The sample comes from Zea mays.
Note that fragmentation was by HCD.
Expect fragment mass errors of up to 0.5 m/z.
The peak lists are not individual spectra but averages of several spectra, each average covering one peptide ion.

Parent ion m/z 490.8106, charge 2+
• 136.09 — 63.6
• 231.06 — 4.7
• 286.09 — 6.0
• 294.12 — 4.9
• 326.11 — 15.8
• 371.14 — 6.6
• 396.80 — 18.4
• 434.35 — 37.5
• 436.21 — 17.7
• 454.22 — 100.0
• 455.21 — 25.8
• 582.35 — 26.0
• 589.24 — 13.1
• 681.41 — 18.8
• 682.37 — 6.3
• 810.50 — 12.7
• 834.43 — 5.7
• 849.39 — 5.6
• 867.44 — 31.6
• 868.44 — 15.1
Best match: LGEVKPPLK
ID confidence: near certain
Could also be: nothing close
Formula: C46H81N11O12
Peak annotations:
- 454.22: y4
- 434.35: y8++
- 867.44: y8
- 582.35: y5
- 455.21: y4 isotope
- 681.41: y6
- 396.80: y7-H2O++
- 436.21: y4-H2O
- 868.44: y8 isotope
- 810.50: y7
- 371.14: a4
- 682.37: y6 isotope
- 834.43: b8
- 849.39: y8-H2O